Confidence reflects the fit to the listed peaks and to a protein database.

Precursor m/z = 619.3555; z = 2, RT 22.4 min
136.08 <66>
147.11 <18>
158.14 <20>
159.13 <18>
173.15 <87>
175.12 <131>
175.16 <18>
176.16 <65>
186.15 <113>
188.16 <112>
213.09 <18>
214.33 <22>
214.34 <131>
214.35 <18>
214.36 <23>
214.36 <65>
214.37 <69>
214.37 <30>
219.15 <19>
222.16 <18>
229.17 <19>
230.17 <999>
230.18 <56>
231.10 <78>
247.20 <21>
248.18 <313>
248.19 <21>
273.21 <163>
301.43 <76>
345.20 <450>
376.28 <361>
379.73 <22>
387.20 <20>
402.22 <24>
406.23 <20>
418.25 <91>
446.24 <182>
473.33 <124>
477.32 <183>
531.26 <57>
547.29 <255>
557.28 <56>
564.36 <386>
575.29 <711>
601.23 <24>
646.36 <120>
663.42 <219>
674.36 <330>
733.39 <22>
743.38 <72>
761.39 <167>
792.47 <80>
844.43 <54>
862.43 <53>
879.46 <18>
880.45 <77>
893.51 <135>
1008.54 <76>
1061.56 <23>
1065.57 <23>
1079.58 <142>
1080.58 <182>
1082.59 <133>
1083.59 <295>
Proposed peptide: (tmt)-DTEVSTK(tmt), confident, 99%
Molecular formula: C47[13C]8H94N10[15N]2O19; Error: -0.2 ppm; Backbone bonds with an ion: 6 of 6; Observed mass: 1236.696 Da; Order not shown by the fragments: none
Ion assignments:
136.08 <66> (unassigned)
147.11 <18> (unassigned)
158.14 <20> (unassigned)
159.13 <18> (unassigned)
173.15 <87> (unassigned)
175.12 <131> (unassigned)
175.16 <18> (unassigned)
176.16 <65> (unassigned)
186.15 <113> (unassigned)
188.16 <112> (unassigned)
213.09 <18> (int TE-H2O)
214.33 <22> (unassigned)
214.34 <131> (unassigned)
214.35 <18> (unassigned)
214.36 <23> (unassigned)
214.36 <65> (unassigned)
214.37 <69> (unassigned)
214.37 <30> (unassigned)
219.15 <19> (unassigned)
222.16 <18> (unassigned)
229.17 <19> (unassigned)
230.17 <999> (cleaved tag)
230.18 <56> (unassigned)
231.10 <78> (int TE)
247.20 <21> (unassigned)
248.18 <313> (unassigned)
248.19 <21> (unassigned)
273.21 <163> (unassigned)
301.43 <76> (unassigned)
345.20 <450> (b1)
376.28 <361> (y1)
379.73 <22> (unassigned)
387.20 <20> (unassigned)
402.22 <24> (unassigned)
406.23 <20> (unassigned)
418.25 <91> (a2)
446.24 <182> (b2)
473.33 <124> (unassigned)
477.32 <183> (y2)
531.26 <57> (unassigned)
547.29 <255> (a3)
557.28 <56> (b3-H2O)
564.36 <386> (y3)
575.29 <711> (b3)
601.23 <24> (unassigned)
646.36 <120> (a4)
663.42 <219> (y4)
674.36 <330> (b4)
733.39 <22> (a5)
743.38 <72> (b5-H2O)
761.39 <167> (b5)
792.47 <80> (y5)
844.43 <54> (b6-H2O)
862.43 <53> (b6)
879.46 <18> (unassigned)
880.45 <77> (unassigned)
893.51 <135> (y6)
1008.54 <76> (unassigned)
1061.56 <23> (unassigned)
1065.57 <23> (unassigned)
1079.58 <142> (unassigned)
1080.58 <182> (unassigned)
1082.59 <133> (unassigned)
1083.59 <295> (unassigned)

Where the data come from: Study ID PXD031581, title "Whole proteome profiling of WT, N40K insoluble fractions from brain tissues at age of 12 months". The biological source of the sample is Mus musculus. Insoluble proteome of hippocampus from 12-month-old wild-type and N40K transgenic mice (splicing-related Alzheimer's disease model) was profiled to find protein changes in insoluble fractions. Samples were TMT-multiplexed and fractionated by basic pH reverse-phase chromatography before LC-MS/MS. Recorded for this sample: run type: fraction series; material: hippocampus; time: 12 months of age; extract: RIPA-insoluble fraction (8 M urea, 2% SDS); tmt mix: wild type and N40K transgenic; fraction: 25. The digest was prepared with trypsin. For these measurements the instrument was Q Exactive HF and fragmentation was done by HCD.